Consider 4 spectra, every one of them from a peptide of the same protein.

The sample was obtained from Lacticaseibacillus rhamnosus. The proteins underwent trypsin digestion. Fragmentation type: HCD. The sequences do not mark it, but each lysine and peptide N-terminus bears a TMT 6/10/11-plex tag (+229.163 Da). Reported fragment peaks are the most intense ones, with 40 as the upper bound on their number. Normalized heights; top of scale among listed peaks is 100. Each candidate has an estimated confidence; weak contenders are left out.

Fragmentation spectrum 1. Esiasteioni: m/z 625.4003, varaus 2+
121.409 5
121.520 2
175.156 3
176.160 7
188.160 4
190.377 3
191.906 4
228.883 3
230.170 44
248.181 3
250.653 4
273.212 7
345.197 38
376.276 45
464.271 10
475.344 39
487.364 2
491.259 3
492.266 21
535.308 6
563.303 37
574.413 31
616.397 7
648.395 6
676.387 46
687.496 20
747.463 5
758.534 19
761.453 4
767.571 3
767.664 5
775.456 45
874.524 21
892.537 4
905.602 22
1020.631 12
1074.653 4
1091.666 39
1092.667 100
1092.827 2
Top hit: DFALVVK, firm
Assigned peaks:
676.387  b(4)
376.276  y(1)
775.456  b(5)
230.170  whole tag
475.344  y(2)
345.197  b(1)
563.303  b(3)
574.413  y(3)
905.602  y(6)
492.266  b(2)
874.524  b(6)
687.496  y(4)
758.534  y(5)
464.271  a(2)
616.397  precursor-H2O^2+
648.395  a(4)
535.308  a(3)
747.463  a(5)

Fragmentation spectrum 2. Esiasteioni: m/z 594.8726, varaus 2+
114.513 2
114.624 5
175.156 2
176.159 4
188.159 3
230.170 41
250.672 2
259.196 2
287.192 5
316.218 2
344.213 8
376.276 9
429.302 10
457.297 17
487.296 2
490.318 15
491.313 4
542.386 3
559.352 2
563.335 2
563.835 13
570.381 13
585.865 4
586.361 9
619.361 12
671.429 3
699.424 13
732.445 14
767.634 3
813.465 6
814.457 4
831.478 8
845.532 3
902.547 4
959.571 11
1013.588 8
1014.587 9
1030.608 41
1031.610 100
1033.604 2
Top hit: GGIIENK, firm
Assigned peaks:
230.170  whole tag
457.297  b(3)
490.318  y(2)
732.445  y(4)
570.381  b(4)
699.424  b(5)
619.361  y(3)
429.302  a(3)
376.276  y(1)
586.361  precursor-NH3^2+
344.213  b(2)
813.465  b(6)
287.192  b(1)
585.865  precursor-H2O^2+
902.547  y(6)
845.532  y(5)
542.386  a(4)
671.429  a(5)
259.196  a(1)
316.218  a(2)

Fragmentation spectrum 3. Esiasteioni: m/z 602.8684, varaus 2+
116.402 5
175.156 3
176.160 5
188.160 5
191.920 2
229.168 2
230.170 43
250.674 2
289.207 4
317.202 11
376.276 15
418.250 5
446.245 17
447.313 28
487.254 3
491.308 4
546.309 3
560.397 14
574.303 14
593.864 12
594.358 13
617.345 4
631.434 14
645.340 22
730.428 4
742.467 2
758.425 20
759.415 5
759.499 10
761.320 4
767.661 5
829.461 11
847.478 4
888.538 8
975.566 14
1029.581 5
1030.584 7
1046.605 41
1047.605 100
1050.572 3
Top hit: SEQAIAK, firm
Assigned peaks:
230.170  whole tag
447.313  y(2)
645.340  b(4)
758.425  b(5)
446.245  b(2)
376.276  y(1)
560.397  y(3)
574.303  b(3)
631.434  y(4)
594.358  precursor-NH3^2+
593.864  precursor-H2O^2+
317.202  b(1)
829.461  b(6)
759.499  y(5)
888.538  y(6)
418.250  a(2)
289.207  a(1)
617.345  a(4)
730.428  a(5)
546.309  a(3)
742.467  y(5)-NH3

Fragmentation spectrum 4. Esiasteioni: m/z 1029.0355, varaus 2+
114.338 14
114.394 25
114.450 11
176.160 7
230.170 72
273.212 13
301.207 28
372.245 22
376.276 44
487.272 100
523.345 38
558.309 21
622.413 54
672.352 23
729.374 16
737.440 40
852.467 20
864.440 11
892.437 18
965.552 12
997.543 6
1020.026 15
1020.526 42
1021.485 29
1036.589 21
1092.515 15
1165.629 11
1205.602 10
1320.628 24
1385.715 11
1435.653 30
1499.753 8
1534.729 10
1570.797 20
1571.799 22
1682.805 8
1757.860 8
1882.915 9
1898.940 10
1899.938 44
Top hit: AADANGYEALDDVFK, firm
Assigned peaks:
487.272  b(3)
230.170  whole tag
622.413  y(3)
376.276  y(1)
1020.526  precursor-NH3^2+
737.440  y(4)
523.345  y(2)
1435.653  b(12)
1021.485  b(8)
301.207  b(1)
1320.628  b(11)
672.352  b(5)
372.245  b(2)
1571.799  y(12) M+1
558.309  b(4)
1036.589  y(7)
1570.797  y(12)
852.467  y(5)
892.437  b(7)
729.374  b(6)
1020.026  precursor-H2O^2+
1092.515  b(9)
273.212  a(1)
965.552  y(6)
1165.629  y(8)
1385.715  y(10)
864.440  a(7)
1205.602  b(10)
1534.729  b(13)
1499.753  y(11)

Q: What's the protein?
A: Large ribosomal subunit protein uL10 (rplJ, A0A0E3CQD1).

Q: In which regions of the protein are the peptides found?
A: SEQAIAK (2-8), AADANGYEALDDVFK (64-78), GGIIENK (111-117), DFALVVK (150-156).

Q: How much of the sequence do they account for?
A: Covered residues: 36/168 (21%).